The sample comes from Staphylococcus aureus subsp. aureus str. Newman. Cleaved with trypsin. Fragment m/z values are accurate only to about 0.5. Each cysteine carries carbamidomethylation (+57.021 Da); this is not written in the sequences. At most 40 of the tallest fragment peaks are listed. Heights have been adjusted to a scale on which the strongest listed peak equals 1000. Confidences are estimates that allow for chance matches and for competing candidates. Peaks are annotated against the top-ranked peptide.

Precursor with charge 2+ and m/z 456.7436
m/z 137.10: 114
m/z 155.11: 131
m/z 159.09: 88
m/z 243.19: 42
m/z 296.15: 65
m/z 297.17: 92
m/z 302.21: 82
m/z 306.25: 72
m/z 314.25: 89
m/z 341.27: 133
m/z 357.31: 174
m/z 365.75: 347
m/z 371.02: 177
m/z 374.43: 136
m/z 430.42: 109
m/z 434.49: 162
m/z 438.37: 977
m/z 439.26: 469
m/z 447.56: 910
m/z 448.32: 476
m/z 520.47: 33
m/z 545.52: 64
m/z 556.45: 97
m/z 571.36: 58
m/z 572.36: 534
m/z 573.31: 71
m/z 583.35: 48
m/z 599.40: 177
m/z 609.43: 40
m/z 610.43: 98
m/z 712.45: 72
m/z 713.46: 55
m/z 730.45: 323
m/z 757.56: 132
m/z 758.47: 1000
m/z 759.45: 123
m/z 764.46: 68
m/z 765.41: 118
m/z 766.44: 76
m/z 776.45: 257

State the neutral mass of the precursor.
Subtract 1.00728 from the m/z and multiply the result by 2: 911.473 Da.

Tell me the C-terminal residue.
Lysine (K)

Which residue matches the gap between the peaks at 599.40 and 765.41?
The separation is 166.01, consistent with arginine (R) with a heavy SILAC label at residue mass 166.11.

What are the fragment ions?
155.11	y(1) +K[+8.0142]
341.27	y(2) +W
599.40	y(5) +GSN
765.41	y(6) +R[+10.0083]
314.25	b(2) +FR[+10.0083]
572.36	b(5) +GSN
758.47	b(6) +W
137.10	y(1)-18
374.43	y(6)-18^2
296.15	b(2)-18
297.17	b(2)-17
447.56	precursor-18^2
159.09	imm W
573.31	b(5) iso1
759.45	b(6) iso1
766.44	y(6) iso1

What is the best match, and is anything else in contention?
FR[+10.0083]GSNWK[+8.0142] [very strong]